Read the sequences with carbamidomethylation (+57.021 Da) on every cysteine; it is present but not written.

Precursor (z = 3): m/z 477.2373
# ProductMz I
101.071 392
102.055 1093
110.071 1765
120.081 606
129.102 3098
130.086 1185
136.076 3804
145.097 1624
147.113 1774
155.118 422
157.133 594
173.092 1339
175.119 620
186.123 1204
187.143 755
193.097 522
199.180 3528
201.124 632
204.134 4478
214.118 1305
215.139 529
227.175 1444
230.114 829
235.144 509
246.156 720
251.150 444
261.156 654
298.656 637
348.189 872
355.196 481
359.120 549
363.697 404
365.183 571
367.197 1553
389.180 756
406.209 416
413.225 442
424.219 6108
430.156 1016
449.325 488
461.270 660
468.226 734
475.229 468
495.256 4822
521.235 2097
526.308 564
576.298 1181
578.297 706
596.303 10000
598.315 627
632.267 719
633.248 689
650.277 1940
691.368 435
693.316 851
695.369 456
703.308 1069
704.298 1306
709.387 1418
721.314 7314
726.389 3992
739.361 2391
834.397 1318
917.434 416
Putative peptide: KYNDEAITAGYGK 99%
Calculated mass: 1428.6885 Da
Mass error: +1.1 ppm
Backbone bonds with an ion: 10 of 12
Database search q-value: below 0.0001
Protein match: Uncharacterized protein (NEZAVI_LOCUS235, A0A9P0GWJ9)
Residues: 637-649
Stretches of unproven order: K1-N3
Peak labels: imm(E) 102.06; y1-H2O 129.10; y1-NH3 130.09; imm(Y) 136.08; TA-CO internal 145.10; y1 147.11; TA internal 173.09; y2-H2O 186.12; IT-CO internal 187.14; y2 204.13; IT internal 215.14; TAG internal 230.11; y6++ 298.66; y7++ 355.20; NDE internal 359.12; y3 367.20; b3-NH3 389.18; b3 406.21; y4 424.22; NDEA internal 430.16; b8++ 468.23; y5 495.26; b4 521.24; y6-H2O 578.30; y6 596.30; b5-H2O 632.27; b5-NH3 633.25; b5 650.28; a6 693.32; b6-H2O 703.31; y7 709.39; b6 721.31; b7 834.40; b8-H2O 917.43

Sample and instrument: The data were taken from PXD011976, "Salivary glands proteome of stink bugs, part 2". Species of origin: Nezara viridula. Salivary glands from four mature females dissected, crushed and sonicated in extraction buffer; reduced, alkylated, cleaned up with a 2D Clean-Up Kit, digested in solution with trypsin; LC-MS/MS on Q Exactive Plus, positive ion mode. Sample conditions: material: salivary glands; sex and stage: mature female; extract: soluble protein extract, trypsin digest. Digestion of the proteins employed trypsin. These spectra were measured on Q Exactive Plus.